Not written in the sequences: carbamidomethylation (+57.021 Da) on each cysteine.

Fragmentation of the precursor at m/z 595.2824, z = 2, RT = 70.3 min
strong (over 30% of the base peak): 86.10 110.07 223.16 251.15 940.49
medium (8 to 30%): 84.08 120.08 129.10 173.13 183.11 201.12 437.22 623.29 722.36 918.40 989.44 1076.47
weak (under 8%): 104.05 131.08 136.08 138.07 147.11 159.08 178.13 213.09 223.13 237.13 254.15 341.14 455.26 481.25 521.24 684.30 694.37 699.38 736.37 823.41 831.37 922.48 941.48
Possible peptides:
#1 ISASFYNMEK, 0.99
Formula: C53H80N12O17S
Share of listed intensity explained: 41%
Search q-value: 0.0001
From protein: RRM domain-containing protein (NEMVEDRAFT_v1g113484, A7SCN6)
Taxon: Nematostella vectensis
Precursor neutral mass: 1188.550 Da
Order taken from the database: N7-E9
Ions assigned: 147.11 (y1), 521.24 (y4), 684.30 (y5), 831.37 (y6), 918.40 (y7), 989.44 (y8), 1076.47 (y9), 201.12 (b2), 129.10 (y1-H2O), 183.11 (b2-H2O), 254.15 (b3-H2O), 173.13 (a2), 84.08 (imm(K-NH3)), 86.10 (imm(L/I)), 104.05 (imm(M)), 120.08 (imm(F)), 136.08 (imm(Y))

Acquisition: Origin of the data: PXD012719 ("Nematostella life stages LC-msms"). The sample originates from Nematostella vectensis. Proteins were proteolysed with trypsin. Measured on Q Exactive (HCD).